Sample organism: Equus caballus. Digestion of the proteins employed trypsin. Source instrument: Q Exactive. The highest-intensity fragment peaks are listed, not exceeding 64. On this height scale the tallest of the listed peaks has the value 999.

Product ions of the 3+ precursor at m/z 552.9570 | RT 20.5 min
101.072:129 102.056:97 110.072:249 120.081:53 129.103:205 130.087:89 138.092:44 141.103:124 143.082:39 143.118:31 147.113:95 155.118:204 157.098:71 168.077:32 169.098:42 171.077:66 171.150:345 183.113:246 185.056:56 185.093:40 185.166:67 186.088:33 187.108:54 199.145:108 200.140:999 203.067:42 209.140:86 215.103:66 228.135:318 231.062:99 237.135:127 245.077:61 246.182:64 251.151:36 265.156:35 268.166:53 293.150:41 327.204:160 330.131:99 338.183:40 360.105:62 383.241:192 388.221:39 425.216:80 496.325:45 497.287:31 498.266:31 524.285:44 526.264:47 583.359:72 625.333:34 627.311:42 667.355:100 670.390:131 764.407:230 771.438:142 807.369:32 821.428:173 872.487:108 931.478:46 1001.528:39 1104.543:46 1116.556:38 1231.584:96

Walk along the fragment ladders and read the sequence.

The precursor at m/z 552.9570, charge 3+, has a neutral mass of 1655.849 Da.

Beginning at water plus a proton (19.018), read the y ions from the C-terminus:
y1 147.113: +128.095 = K
y2 246.182: +99.069 = V
y3 383.241: +137.059 = H
y4 496.325: +113.084 = L/I
y5 583.359: +87.034 = S
y6 670.390: +87.031 = S
y7 771.438: +101.048 = T
y8 872.487: +101.049 = T
y9 1001.528: +129.041 = E
y10 1116.556: +115.028 = D
y11 1231.584: +115.028 = D
Last y ion to whole peptide (MH+): 425.27 = a gap, not read here

b series (read from the N-terminus; start 1.007, a proton):
b2 228.135: +227.128 = a gap, perhaps A + R, or L/I + N, or Q + V
b3 327.204: +99.069 = V

Given the precursor mass, the b ion at 327.204 and the y ion at 1231.584 break bonds that are 99.08 apart: V

These singly charged ions give only part of the sequence: <gap 227.128>VVDDETTSSLHVK. I and L are not distinguished.

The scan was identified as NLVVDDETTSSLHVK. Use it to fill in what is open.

227.128 Da is NL, whose residues add up to 227.127.
The peptide's calculated mass is 1655.837 Da.

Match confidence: 0.99
Fragment annotation: 147.113 y1; 246.182 y2; 383.241 y3; 496.325 y4; 583.359 y5; 670.390 y6; 771.438 y7; 872.487 y8; 1001.528 y9; 1116.556 y10; 1231.584 y11; 228.135 b2; 327.204 b3; 129.103 y1-H2O; 130.087 y1-NH3; 200.140 a2; 171.150 int(VV-CO); 187.108 int(VD-CO); 199.145 int(VV); 203.067 int(DD-CO); 209.140 int(HV-CO); 215.103 int(VD); 231.062 int(DD); 237.135 int(HV); 245.077 int(DE); 251.151 int(LH); 330.131 int(VDD); 338.183 int(SLH); 360.105 int(DDE); 425.216 int(SSLH); 102.056 imm. E; 110.072 imm. H